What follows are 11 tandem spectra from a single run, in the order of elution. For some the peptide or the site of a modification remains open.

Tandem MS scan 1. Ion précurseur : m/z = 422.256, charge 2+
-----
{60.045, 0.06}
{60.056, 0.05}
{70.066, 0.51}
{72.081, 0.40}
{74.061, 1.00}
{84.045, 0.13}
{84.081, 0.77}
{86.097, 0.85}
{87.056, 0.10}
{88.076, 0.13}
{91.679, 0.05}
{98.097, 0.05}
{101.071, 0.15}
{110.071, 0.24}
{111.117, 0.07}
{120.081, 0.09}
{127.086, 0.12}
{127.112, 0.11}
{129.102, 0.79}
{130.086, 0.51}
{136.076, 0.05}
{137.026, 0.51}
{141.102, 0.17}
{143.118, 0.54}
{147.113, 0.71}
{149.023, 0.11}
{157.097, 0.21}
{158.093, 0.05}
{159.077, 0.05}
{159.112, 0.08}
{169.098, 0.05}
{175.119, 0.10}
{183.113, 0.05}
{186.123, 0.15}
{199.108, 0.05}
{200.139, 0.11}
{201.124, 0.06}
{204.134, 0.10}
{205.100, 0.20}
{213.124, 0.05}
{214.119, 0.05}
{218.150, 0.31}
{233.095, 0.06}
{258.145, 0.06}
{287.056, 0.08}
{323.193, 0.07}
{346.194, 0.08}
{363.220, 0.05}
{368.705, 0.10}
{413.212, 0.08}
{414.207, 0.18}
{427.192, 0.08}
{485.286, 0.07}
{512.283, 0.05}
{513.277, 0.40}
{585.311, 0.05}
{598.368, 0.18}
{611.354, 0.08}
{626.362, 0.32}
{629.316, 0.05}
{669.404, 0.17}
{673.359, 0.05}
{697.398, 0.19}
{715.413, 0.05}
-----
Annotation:
147.113 → y1
218.150 → y2
414.207 → b3
513.277 → b4
626.362 → b5
697.398 → b6
129.102 → y1-H2O
130.086 → y1-NH3
200.139 → y2-H2O
201.124 → y2-NH3
485.286 → a4
598.368 → a5
669.404 → a6
72.081 → immonium V
84.045 → immonium E-H2O
84.081 → immonium K-NH3
86.097 → immonium L/I
What it could be:
1) [Carbamidomethyl]-RAEVLAK [less likely]
2) RAE[Carbamidomethyl]VLAK [less likely]
Positional isomers that this scan does not fully resolve.
Neutral mass: 842.497 Da

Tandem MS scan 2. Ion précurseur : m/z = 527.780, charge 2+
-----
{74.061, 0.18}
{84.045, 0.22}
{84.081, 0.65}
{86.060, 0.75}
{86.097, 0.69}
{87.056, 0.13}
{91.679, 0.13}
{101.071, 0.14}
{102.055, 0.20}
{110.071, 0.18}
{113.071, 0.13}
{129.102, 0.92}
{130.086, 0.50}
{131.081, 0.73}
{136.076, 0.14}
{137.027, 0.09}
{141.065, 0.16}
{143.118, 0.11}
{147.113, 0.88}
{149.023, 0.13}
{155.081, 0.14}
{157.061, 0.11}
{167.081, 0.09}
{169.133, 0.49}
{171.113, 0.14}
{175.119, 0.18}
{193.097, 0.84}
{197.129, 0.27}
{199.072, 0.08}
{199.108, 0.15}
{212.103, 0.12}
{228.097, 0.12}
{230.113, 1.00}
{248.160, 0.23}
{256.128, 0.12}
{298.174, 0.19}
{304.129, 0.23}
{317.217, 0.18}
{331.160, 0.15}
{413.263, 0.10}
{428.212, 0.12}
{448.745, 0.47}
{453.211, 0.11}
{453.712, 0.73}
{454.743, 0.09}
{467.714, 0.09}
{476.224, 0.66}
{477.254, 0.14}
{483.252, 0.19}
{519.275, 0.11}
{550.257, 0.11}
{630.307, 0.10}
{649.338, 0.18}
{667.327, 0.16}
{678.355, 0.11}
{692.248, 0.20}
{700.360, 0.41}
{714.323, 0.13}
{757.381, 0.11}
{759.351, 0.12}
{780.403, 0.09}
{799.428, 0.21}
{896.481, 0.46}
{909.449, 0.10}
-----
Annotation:
147.113 → y1
248.160 → y2
700.360 → y6
799.428 → y7
896.481 → y8
448.745 → y8²⁺
256.128 → b2
129.102 → y1-H2O
130.086 → y1-NH3
131.081 → a1
453.211 → internal VSEH
550.257 → internal PVSEH
74.061 → immonium T
84.045 → immonium E-H2O
84.081 → immonium K-NH3
102.055 → immonium E
110.071 → immonium H
What it could be:
1) [Carbamidomethyl]-TPVSEHVTK [more likely than not]
Neutral mass: 1053.545 Da

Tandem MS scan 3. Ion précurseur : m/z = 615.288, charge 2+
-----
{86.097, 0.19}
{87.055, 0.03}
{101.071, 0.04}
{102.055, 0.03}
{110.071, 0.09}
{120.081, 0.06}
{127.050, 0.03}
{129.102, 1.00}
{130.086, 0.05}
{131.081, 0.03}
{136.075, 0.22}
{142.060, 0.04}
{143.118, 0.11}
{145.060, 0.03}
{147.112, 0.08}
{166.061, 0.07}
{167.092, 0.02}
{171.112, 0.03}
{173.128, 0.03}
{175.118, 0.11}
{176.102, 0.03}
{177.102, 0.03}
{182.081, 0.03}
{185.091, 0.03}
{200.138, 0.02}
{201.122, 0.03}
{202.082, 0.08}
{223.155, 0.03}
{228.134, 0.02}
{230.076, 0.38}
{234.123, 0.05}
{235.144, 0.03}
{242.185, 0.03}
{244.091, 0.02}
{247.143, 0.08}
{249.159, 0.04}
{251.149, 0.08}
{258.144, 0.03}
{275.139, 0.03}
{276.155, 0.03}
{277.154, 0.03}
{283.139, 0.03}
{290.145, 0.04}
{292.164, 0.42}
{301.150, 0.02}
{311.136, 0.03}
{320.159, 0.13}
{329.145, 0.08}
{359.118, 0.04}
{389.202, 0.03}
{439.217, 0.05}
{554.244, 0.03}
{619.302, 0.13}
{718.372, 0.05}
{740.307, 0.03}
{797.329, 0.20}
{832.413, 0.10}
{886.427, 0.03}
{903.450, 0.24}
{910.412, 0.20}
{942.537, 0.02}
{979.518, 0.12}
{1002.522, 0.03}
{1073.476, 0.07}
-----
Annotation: -
What it could be: none found
Neutral mass: 1228.561 Da

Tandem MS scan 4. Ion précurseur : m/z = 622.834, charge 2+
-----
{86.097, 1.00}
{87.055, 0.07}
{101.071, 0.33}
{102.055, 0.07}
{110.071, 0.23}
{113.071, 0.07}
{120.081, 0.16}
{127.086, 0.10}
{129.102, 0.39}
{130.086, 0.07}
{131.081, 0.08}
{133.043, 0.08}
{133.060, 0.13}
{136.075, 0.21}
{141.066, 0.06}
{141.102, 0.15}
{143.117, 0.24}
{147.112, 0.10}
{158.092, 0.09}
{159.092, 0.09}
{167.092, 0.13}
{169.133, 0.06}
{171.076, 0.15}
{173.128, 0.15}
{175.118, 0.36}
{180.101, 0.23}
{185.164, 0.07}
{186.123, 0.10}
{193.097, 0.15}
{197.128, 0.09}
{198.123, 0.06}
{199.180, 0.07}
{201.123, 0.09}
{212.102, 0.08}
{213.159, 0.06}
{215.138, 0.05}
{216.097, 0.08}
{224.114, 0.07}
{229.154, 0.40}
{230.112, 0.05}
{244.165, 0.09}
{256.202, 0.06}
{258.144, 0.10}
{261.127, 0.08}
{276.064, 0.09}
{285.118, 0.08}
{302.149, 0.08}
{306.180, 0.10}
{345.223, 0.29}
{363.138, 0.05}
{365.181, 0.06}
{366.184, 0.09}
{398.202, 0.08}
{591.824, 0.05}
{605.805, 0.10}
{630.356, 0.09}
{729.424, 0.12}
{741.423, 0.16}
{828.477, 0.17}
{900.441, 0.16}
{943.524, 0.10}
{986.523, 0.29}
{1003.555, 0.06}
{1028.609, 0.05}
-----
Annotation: -
What it could be: unidentified
Neutral mass: 1243.653 Da

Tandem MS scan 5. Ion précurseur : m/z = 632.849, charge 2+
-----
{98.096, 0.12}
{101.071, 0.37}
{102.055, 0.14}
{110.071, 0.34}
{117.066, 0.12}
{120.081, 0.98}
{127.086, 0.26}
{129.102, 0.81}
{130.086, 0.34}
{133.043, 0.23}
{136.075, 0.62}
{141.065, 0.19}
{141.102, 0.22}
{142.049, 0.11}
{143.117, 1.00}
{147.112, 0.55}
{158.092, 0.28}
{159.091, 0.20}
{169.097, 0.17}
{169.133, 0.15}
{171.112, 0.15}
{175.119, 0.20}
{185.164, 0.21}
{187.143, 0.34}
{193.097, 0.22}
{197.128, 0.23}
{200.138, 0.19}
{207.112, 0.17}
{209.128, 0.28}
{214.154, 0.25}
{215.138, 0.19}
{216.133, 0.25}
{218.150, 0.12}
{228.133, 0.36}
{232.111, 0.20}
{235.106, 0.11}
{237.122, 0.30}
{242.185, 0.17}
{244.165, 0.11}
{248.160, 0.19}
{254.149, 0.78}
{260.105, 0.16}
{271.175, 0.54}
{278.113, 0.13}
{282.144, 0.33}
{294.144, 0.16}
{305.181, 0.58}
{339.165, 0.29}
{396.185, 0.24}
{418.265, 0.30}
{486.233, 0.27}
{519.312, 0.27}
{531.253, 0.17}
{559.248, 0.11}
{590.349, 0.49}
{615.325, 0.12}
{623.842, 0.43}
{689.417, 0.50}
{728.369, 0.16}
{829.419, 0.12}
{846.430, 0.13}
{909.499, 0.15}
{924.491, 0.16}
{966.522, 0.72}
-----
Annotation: -
What it could be: unidentified
Neutral mass: 1263.683 Da

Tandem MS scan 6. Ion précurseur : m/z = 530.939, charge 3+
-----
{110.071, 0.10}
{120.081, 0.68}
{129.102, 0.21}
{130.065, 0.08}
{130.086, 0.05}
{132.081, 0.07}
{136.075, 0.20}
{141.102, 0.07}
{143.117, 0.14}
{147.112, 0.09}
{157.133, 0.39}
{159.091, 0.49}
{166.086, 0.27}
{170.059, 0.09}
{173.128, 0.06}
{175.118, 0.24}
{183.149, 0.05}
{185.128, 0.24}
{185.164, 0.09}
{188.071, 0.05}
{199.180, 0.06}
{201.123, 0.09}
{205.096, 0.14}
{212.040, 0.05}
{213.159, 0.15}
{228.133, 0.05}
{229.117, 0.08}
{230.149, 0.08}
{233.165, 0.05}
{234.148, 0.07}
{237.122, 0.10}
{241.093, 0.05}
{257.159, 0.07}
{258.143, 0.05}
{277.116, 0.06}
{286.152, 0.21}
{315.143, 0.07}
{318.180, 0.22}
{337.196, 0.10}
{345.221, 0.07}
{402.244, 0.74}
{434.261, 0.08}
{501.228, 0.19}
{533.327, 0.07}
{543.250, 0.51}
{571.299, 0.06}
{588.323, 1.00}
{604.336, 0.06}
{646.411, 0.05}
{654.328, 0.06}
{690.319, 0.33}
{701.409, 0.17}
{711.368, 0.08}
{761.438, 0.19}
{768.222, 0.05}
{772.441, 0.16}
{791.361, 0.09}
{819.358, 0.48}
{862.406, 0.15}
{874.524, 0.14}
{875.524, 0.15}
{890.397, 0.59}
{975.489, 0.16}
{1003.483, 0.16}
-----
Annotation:
175.118 → y1
345.221 → y3
402.244 → y4
588.323 → y5
701.409 → y6
772.441 → y7
543.250 → b4
690.319 → b5
819.358 → b6
890.397 → b7
1003.483 → b8
257.159 → y2-NH3
571.299 → y5-NH3
286.152 → y5-NH3²⁺
791.361 → a6
862.406 → a7
975.489 → a8
157.133 → internal AI-CO
185.128 → internal AI
228.133 → internal GAV
277.116 → internal FE
315.143 → internal WGA
120.081 → immonium F
159.091 → immonium W
What it could be:
1) [Carbamidomethyl]-RDVDFEAIWGAVR [about even]
2) RDVD[Carbamidomethyl]FEAIWGAVR [less likely]
3) RD[Carbamidomethyl]VDFEAIWGAVR [less likely]
Positional isomers that this scan does not fully resolve.
Neutral mass: 1589.795 Da

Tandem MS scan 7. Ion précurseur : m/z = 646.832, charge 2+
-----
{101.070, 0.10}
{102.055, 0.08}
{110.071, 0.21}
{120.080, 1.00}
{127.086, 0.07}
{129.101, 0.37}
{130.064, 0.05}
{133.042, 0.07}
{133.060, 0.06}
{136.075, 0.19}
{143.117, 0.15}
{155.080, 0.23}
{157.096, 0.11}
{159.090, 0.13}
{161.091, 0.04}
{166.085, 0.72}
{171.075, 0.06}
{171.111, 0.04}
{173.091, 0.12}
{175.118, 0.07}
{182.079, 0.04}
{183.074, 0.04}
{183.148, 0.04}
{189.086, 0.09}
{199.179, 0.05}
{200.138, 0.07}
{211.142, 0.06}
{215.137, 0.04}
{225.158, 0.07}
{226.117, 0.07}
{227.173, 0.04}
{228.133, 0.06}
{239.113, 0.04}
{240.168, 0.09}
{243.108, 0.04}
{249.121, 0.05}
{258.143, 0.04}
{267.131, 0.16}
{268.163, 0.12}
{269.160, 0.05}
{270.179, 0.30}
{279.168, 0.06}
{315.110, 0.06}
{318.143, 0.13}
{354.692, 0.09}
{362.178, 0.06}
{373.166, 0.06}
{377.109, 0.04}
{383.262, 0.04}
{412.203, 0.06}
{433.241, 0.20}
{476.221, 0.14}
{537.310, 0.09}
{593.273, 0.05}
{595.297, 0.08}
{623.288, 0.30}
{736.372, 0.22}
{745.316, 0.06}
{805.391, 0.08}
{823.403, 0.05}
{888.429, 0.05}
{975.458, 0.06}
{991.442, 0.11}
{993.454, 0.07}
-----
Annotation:
166.085 → y1
279.168 → y2
433.241 → y4
593.273 → y5
157.096 → b2
270.179 → b3
383.262 → b4
129.101 → a2
268.163 → internal PGI
315.110 → internal C[Carbamidomethyl]PG
377.109 → internal SEC[Carbamidomethyl]
102.055 → immonium E
120.080 → immonium F
133.042 → immonium C(cam)
What it could be:
1) GVILTSEC[Carbamidomethyl]PGIF [almost certain]
Neutral mass: 1291.649 Da

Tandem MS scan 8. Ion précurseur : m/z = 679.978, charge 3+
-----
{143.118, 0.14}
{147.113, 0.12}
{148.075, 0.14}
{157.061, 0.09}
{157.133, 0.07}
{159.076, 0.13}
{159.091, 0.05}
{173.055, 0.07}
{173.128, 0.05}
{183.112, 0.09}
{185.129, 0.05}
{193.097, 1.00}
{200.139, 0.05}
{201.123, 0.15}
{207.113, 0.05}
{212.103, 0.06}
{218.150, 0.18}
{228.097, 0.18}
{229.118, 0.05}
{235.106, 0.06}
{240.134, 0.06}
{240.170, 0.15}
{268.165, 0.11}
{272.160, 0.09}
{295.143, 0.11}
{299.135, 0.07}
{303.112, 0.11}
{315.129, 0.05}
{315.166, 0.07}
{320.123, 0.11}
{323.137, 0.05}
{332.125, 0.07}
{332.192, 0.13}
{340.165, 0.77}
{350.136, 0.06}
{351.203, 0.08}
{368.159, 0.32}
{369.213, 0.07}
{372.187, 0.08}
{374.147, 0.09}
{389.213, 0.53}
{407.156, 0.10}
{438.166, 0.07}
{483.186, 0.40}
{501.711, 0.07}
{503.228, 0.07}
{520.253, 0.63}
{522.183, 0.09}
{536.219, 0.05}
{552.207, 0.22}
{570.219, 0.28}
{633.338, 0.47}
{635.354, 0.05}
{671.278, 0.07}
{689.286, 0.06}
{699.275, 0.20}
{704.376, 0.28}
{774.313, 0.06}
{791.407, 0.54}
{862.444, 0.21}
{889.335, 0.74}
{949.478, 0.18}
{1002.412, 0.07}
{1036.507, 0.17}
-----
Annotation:
147.113 → y1
218.150 → y2
332.192 → y3
389.213 → y4
520.253 → y5
633.338 → y6
704.376 → y7
791.407 → y8
862.444 → y9
949.478 → y10
1036.507 → y11
368.159 → b2
483.186 → b3
570.219 → b4
774.313 → b6
889.335 → b7
1002.412 → b8
200.139 → y2-H2O
201.123 → y2-NH3
315.166 → y3-NH3
372.187 → y4-NH3
503.228 → y5-NH3
552.207 → b4-H2O
699.275 → b5-H2O
193.097 → a1
340.165 → a2
157.133 → internal AI-CO
159.076 → internal SA
173.055 → internal GD
185.129 → internal AI
207.113 → internal SF-CO
229.118 → internal DL
235.106 → internal SF
272.160 → internal SAI
303.112 → internal MGN
320.123 → internal FGD
332.125 → internal FDS-H2O
350.136 → internal FDS
374.147 → internal MGNA
407.156 → internal DSFG
What it could be:
1) [Carbamidomethyl]-YFDSFGDLSSASAIMGNAK [more likely than not]
Neutral mass: 2036.912 Da

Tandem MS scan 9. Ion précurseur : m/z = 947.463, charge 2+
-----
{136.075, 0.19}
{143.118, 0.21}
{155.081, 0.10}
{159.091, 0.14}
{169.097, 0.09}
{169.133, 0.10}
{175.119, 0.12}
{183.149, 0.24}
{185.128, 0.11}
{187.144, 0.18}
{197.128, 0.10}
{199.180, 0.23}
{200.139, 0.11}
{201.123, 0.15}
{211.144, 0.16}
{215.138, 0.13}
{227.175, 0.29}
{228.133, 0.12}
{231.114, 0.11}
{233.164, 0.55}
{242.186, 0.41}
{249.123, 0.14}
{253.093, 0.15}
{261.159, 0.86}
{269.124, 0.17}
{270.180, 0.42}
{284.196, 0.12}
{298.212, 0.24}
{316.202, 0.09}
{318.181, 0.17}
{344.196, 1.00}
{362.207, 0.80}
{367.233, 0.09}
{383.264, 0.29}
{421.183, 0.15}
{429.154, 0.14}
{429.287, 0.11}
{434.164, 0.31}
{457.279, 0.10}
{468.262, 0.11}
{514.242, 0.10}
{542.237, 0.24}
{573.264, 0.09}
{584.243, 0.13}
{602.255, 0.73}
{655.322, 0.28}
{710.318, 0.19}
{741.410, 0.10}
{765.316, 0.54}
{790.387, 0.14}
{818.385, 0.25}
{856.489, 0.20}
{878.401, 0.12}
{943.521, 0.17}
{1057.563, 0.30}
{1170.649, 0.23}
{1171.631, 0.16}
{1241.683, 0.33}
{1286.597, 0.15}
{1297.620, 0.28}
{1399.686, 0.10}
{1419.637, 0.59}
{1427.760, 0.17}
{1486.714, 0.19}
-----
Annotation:
434.164 → y3
602.255 → y5
765.316 → y6
878.401 → y7
1419.637 → y12
710.318 → y12²⁺
261.159 → b2
362.207 → b3
584.243 → y5-H2O
344.196 → b3-H2O
457.279 → b4-H2O
233.164 → a2
155.081 → internal PG
169.097 → internal PA
183.149 → internal LP-CO
187.144 → internal TL-CO
197.128 → internal TL-H2O
199.180 → internal LI-CO
211.144 → internal LP
215.138 → internal TL
227.175 → internal LI
231.114 → internal FT-H2O
249.123 → internal FT
253.093 → internal HD
269.124 → internal PGN
421.183 → internal PAHD
429.154 → internal PGNC[Carbamidomethyl]
542.237 → internal PGNC[Carbamidomethyl]L
655.322 → internal PGNC[Carbamidomethyl]LI
136.075 → immonium Y
What it could be:
1) IFTLPGNC[Carbamidomethyl]LIYPAHDY [highly likely]
Neutral mass: 1892.911 Da

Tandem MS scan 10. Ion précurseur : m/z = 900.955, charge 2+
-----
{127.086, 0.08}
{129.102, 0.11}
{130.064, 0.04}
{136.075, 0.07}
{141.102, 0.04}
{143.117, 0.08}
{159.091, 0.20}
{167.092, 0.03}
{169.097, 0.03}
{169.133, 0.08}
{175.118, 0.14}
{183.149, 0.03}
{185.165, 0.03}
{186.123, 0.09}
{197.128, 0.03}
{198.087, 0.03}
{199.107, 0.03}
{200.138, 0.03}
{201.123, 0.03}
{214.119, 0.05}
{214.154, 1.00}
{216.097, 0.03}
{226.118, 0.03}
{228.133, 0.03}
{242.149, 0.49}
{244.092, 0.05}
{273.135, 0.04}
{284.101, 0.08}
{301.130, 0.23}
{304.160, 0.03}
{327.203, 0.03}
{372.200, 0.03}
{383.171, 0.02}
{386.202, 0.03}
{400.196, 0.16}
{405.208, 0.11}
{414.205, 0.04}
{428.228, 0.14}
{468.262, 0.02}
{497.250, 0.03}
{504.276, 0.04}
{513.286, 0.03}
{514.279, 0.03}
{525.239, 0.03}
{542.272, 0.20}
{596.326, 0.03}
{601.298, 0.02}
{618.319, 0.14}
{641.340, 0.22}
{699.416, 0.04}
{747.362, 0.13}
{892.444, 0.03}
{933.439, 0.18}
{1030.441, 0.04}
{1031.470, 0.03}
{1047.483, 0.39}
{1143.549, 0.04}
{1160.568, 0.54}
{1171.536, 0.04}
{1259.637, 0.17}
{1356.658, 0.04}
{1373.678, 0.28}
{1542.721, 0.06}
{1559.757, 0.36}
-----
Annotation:
175.118 → y1
304.160 → y2
405.208 → y3
504.276 → y4
618.319 → y5
747.362 → y6
933.439 → y7
1047.483 → y8
1160.568 → y9
1259.637 → y10
1373.678 → y11
1559.757 → y12
242.149 → b2
428.228 → b3
542.272 → b4
641.340 → b5
601.298 → y5-NH3
1143.549 → y9-NH3
1356.658 → y11-NH3
1542.721 → y12-NH3
525.239 → b4-NH3
214.154 → a2
514.279 → a4
892.444 → p-NH3²⁺
186.123 → internal NV-CO
200.138 → internal IN-CO
201.123 → internal VT
214.119 → internal NV
216.097 → internal EN-CO
228.133 → internal IN
244.092 → internal EN
273.135 → internal WN-CO
301.130 → internal WN
327.203 → internal NVI
400.196 → internal WNV
159.091 → immonium W
What it could be:
1) [Carbamidomethyl]-AIWNVINWENVTER [more likely than not]
Neutral mass: 1799.895 Da

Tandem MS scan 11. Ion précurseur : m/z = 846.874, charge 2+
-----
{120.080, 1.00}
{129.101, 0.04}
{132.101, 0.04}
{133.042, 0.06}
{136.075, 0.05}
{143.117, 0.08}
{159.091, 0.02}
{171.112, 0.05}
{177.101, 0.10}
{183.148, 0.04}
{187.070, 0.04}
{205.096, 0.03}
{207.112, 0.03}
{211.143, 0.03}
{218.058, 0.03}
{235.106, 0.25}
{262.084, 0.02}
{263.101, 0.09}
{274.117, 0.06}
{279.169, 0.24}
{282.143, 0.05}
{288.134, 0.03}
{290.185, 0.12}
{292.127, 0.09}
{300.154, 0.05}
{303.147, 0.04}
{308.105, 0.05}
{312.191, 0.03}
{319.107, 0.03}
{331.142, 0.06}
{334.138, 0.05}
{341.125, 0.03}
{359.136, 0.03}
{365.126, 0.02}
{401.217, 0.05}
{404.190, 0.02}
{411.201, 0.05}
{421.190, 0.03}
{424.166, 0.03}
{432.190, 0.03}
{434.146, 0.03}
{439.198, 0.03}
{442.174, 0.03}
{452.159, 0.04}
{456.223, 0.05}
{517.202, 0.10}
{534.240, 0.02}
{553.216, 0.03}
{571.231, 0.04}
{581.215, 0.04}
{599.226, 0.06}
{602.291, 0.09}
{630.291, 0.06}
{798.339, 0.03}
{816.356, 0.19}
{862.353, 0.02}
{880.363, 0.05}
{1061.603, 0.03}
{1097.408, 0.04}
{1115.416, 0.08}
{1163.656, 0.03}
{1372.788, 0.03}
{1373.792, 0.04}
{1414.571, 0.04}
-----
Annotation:
132.101 → y1
279.169 → y2
205.096 → b2
292.127 → b3
439.198 → b4
599.226 → b5
1115.416 → b10
1414.571 → b13
274.117 → b3-H2O
421.190 → b4-H2O
581.215 → b5-H2O
880.363 → b8-H2O
1097.408 → b10-H2O
177.101 → a2
411.201 → a4
571.231 → a5
143.117 → internal GI-CO
171.112 → internal GI
187.070 → internal AD
207.112 → internal SF-CO
218.058 → internal C[Carbamidomethyl]G
235.106 → internal SF
262.084 → internal TC[Carbamidomethyl]
263.101 → internal DF
282.143 → internal PTT-H2O
300.154 → internal PTT
308.105 → internal FC[Carbamidomethyl]
319.107 → internal TC[Carbamidomethyl]G
331.142 → internal C[Carbamidomethyl]GI
334.138 → internal ADF
341.125 → internal C[Carbamidomethyl]PT-H2O
359.136 → internal C[Carbamidomethyl]PT
432.190 → internal TC[Carbamidomethyl]GI
452.159 → internal GSFC[Carbamidomethyl]
517.202 → internal PTTC[Carbamidomethyl]G
630.291 → internal PTTC[Carbamidomethyl]GI
120.080 → immonium F
133.042 → immonium C(cam)
What it could be:
1) FGSFC[Carbamidomethyl]PTTC[Carbamidomethyl]GIADFL [almost certain]
Neutral mass: 1691.733 Da

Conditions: Sample details: material: liver. Peptides were generated by digestion with trypsin. MS/MS fragmentation: HCD.